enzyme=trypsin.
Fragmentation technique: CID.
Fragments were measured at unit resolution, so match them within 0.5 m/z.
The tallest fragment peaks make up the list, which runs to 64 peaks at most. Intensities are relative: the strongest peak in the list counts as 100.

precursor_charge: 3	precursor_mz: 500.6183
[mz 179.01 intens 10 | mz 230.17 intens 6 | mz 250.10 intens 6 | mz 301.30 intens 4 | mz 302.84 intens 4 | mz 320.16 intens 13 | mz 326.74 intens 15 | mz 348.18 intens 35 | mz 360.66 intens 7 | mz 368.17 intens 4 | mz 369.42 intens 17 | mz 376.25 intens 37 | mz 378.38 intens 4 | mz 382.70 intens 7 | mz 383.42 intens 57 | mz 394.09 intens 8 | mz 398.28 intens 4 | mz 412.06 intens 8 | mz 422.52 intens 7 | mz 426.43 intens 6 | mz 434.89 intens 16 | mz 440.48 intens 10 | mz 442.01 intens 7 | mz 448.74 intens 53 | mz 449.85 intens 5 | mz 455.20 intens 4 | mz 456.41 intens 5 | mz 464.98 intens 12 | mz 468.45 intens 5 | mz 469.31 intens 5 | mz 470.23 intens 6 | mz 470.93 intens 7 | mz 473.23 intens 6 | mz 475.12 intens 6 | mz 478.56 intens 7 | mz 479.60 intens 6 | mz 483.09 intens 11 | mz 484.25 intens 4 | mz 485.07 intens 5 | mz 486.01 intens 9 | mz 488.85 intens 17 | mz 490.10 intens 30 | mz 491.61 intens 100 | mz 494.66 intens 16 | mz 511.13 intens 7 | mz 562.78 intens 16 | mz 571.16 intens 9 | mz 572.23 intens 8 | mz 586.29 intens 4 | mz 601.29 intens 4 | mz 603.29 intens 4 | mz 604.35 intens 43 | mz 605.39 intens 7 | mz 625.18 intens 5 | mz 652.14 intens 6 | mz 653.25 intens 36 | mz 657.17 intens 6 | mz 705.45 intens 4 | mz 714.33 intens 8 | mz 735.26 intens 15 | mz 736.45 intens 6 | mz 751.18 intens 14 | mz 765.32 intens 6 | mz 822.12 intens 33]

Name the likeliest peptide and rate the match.
[+229.1629]-HNGNIMLDK[+229.1629], very likely, 95%

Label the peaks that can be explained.
326.74 is b4++ | 368.17 is y4++ | 376.25 is y1 | 383.42 is b5++ | 448.74 is b6++ | 494.66 is precursor-H2O+++ | 562.78 is b8++ | 604.35 is y3 | 605.39 is y3 isotope | 735.26 is y4 | 736.45 is y4 isotope | 765.32 is b5

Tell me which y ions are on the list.
y1, y3 and y4.

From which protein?
Putative phosphatidylinositol 4-kinase alpha-like protein P2 (PI4KAP2, A4QPH2), residues 446 to 454; it is shared, with other genes numbering 1.

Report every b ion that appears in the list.
b4, b5, b6 and b8.